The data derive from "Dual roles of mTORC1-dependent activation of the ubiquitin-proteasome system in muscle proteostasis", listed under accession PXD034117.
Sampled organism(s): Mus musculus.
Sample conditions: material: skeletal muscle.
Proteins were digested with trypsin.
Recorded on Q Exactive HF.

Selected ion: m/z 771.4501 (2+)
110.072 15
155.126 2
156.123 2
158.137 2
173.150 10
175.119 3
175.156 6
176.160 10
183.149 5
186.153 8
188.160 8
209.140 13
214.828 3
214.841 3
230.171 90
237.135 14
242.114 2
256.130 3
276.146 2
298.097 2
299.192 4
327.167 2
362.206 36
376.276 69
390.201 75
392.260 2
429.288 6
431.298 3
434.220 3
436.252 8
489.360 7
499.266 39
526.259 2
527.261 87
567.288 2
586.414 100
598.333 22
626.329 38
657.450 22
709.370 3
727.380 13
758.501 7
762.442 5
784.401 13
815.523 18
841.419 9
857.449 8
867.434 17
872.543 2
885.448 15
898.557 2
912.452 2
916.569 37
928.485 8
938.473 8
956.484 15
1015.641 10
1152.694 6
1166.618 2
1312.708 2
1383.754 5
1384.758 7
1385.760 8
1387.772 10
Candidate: (tmt)-C(cam)HVTGTAPIK(tmt) (confidence 99%)
PTMs: a TMT 6/10/11-plex tag on the N-terminus, carbamidomethylation on C1 and a TMT 6/10/11-plex tag on K10
Formula: C62[13C]8H118N16[15N]2O18S
Calculated mass: 1540.8801 Da
Mass error: +3.6 ppm
Backbone bonds with an ion: 9 of 9
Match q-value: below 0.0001
Protein's organism: Mus musculus
Precursor neutral mass: 1540.886 Da
Ion assignments: 110.072 immonium H, 209.140 internal-HV-CO, 230.171 whole tag, 237.135 internal-HV, 327.167 internal-GTAP, 362.206 a1, 376.276 y1, 390.201 b1, 434.220 b6-H2O 2+, 489.360 y2, 499.266 a2, 527.261 b2, 586.414 y3, 598.333 a3, 626.329 b3, 657.450 y4, 709.370 b4-H2O, 727.380 b4, 758.501 y5, 762.442 p-H2O 2+, 784.401 b5, 815.523 y6, 857.449 a6, 867.434 b6-H2O, 885.448 b6, 898.557 y7-H2O, 916.569 y7, 928.485 a7, 938.473 b7-H2O, 956.484 b7, 1015.641 y8, 1152.694 y9, 1166.618 b9